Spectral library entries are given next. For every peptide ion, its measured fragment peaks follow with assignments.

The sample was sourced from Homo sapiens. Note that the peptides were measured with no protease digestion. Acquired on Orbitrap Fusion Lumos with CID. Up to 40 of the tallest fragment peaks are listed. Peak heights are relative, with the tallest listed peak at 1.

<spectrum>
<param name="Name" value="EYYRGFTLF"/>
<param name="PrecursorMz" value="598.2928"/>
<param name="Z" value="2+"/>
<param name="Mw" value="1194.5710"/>
<m_z>178.2622 279.1696 380.2168 413.2877 431.2611 431.2975 497.7415 501.7552 506.7457 515.7501 519.2634 525.2746 552.2488 552.3047 555.8112 566.8085 573.0382 578.2022 579.9056 580.2443 580.2850 580.3469 580.4083 605.5655 605.9742 623.3531 625.0754 625.8267 671.1821 678.4844 688.8491 798.3547 816.3642 866.4960 881.3959 899.4028 903.4684 917.4137 1012.4860 1030.4913</m_z>
<rel_int>0.805 0.174 0.198 0.154 0.228 0.471 1.000 0.260 0.523 0.513 0.181 0.238 0.147 0.342 0.433 0.509 0.164 0.192 0.154 0.327 0.232 0.210 0.154 0.214 0.170 0.160 0.159 0.228 0.195 0.198 0.172 0.558 0.218 0.205 0.268 0.569 0.157 0.197 0.958 0.422</rel_int>
<ion>"" "y2" "y3" "" "" "" "" "" "b8-H2O^2+" "b8^2+" "" "" "" "" "" "" "" "" "" "" "" "" "" "" "" "" "" "" "" "" "" "b6-H2O" "b6" "" "" "b7-H2O" "y7" "b7" "b8-H2O" "b8"</ion>
</spectrum>
Confidence: very high, 99%

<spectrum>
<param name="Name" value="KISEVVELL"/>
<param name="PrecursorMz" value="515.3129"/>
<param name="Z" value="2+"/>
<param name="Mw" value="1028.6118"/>
<m_z>151.0735 173.1278 178.2546 242.1493 243.1331 245.1856 253.1173 260.1598 356.2179 361.2064 368.1918 374.2278 376.2260 385.2311 398.1916 440.2562 449.2603 449.7646 470.2382 473.2972 474.2931 487.2650 497.2024 497.2495 497.2884 500.2707 530.2809 555.3226 557.3288 558.2858 629.3137 633.2911 656.3968 668.4072 769.4532 770.4459 785.4393 827.4500 828.4517 898.5234</m_z>
<rel_int>0.179 0.105 1.000 0.092 0.093 0.186 0.083 0.092 0.102 0.168 0.123 0.271 0.128 0.182 0.110 0.259 0.129 0.428 0.101 0.198 0.134 0.270 0.090 0.122 0.127 0.352 0.215 0.167 0.253 0.082 0.232 0.236 0.602 0.342 0.252 0.133 0.568 0.102 0.384 0.792</rel_int>
<ion>"" "" "" "" "" "y2" "" "" "y3-H2O" "" "" "y3" "" "" "" "" "" "b8^2+" "" "y4" "" "" "" "" "" "" "" "" "b5" "" "" "" "b6" "" "" "" "b7" "" "" "b8"</ion>
</spectrum>
Confidence: very high, 99%

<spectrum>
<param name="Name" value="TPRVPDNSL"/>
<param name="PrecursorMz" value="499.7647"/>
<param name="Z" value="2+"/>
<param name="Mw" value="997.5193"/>
<m_z>151.0795 151.0869 178.2578 178.2674 219.1334 355.2074 367.2698 409.2892 411.7078 416.2086 416.7051 420.2208 425.2137 425.7058 427.3016 434.2179 440.2860 453.7380 454.2758 468.2513 472.7486 473.2424 481.7546 481.9222 482.2510 482.3060 527.2438 528.2281 529.6694 532.5389 545.2552 590.3250 590.8505 666.3564 682.3696 682.8705 767.4129 780.3997 800.4272 867.4277</m_z>
<rel_int>0.096 0.225 0.667 0.103 0.158 0.052 0.107 0.072 0.129 0.302 0.210 0.099 0.594 0.443 0.132 1.000 0.122 0.096 0.809 0.153 0.053 0.099 0.411 0.232 0.611 0.108 0.057 0.156 0.108 0.053 0.525 0.129 0.096 0.236 0.110 0.122 0.121 0.452 0.090 0.262</rel_int>
<ion>"" "" "" "" "y2" "b3" "" "" "" "" "" "" "b8-H2O^2+" "b8-NH3^2+" "" "b8^2+" "" "" "b4" "" "" "" "" "" "" "" "y5-H2O" "y5-NH3" "" "" "y5" "" "" "b6" "" "" "" "b7" "y7" "b8"</ion>
</spectrum>
Confidence: very high, 99%

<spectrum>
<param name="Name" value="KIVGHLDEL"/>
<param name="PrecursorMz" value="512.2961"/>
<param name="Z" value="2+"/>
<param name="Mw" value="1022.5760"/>
<m_z>151.0721 151.0795 178.2505 178.2605 237.1345 240.1331 243.1335 245.0759 358.1593 366.0969 373.7141 382.2262 432.7508 437.7401 438.2327 446.7151 446.7473 447.2191 467.6855 468.2158 489.2929 489.7953 493.7910 494.1062 494.1958 494.2412 494.2851 494.7763 535.3351 617.2982 634.3665 648.4194 651.3087 683.3372 763.4542 764.3962 782.4051 786.4708 892.4921 895.4880</m_z>
<rel_int>0.106 0.116 0.550 1.000 0.051 0.054 0.138 0.109 0.054 0.130 0.098 0.138 0.113 0.058 0.156 0.060 0.531 0.083 0.048 0.121 0.056 0.109 0.044 0.060 0.201 0.056 0.046 0.055 0.157 0.043 0.063 0.150 0.101 0.253 0.296 0.107 0.411 0.226 0.047 0.172</rel_int>
<ion>"" "" "" "" "" "" "y2-H2O" "internal DE" "y3-H2O" "" "b7-NH3^2+" "b7^2+" "" "b8-H2O^2+" "b8-NH3^2+" "" "b8^2+" "" "" "" "" "" "" "" "" "" "" "" "b5" "" "" "b6" "" "y6" "b7" "y7-H2O" "y7" "" "b8" "y8"</ion>
</spectrum>
Confidence: very high, 99%

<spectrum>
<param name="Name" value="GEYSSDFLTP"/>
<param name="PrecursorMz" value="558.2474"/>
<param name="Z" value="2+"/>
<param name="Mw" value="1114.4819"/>
<m_z>151.0764 178.2577 187.0715 217.1180 307.1338 437.1656 456.2101 464.7971 477.2684 487.7406 492.2220 500.7170 522.2048 524.1999 531.2275 536.2632 536.6645 539.7101 539.7534 539.7967 539.9726 540.0157 540.1999 540.2453 541.2871 592.3000 639.2258 661.3193 677.0190 701.3253 748.3511 766.3615 811.4101 816.3486 881.3621 899.3789 911.4133 929.4329 982.4159 1000.4249</m_z>
<rel_int>0.170 1.000 0.031 0.188 0.022 0.037 0.035 0.039 0.084 0.094 0.038 0.034 0.028 0.037 0.031 0.028 0.031 0.063 0.024 0.024 0.025 0.023 0.236 0.073 0.028 0.040 0.105 0.024 0.026 0.022 0.082 0.036 0.026 0.029 0.028 0.328 0.100 0.167 0.109 0.926</rel_int>
<ion>"" "" "b2" "y2" "" "b4" "" "" "y4" "" "" "" "" "b5" "" "" "" "" "" "" "" "" "" "" "" "y5" "b6" "y6-H2O" "" "" "y7-H2O" "y7" "" "" "b8-H2O" "b8" "y8-H2O" "y8" "b9-H2O" "b9"</ion>
</spectrum>
Confidence: very high, 99%